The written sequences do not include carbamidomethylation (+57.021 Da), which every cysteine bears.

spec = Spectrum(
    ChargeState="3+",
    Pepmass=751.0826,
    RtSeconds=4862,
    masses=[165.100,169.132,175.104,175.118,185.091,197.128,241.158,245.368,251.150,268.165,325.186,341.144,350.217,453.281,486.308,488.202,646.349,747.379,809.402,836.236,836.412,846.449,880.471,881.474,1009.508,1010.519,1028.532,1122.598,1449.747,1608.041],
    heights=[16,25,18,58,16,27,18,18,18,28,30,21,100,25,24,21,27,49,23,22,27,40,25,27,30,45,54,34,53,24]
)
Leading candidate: VLHPVAGKPMVLYVVELACR (90%)
Chemical formula: C103H171N27O25S2
Precursor mass error: -5.4 ppm
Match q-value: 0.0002
Source protein: Bifunctional protein GlmU (glmU, A0A0K2GFU2)
Taxon: Nitrospira moscoviensis
Measured neutral mass: 2250.226 Da
Assignments: 175.118 (y1); 747.379 (y6); 846.449 (y7); 1009.508 (y8); 1122.598 (y9); 1449.747 (y12); 350.217 (b3); 268.165 (internal PVA); 325.186 (internal PVAG); 453.281 (internal PVAGK)

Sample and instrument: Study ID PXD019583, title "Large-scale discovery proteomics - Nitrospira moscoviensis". Taxonomy: Nitrospira moscoviensis. The digesting enzyme was trypsin. Instrument of acquisition: Q Exactive.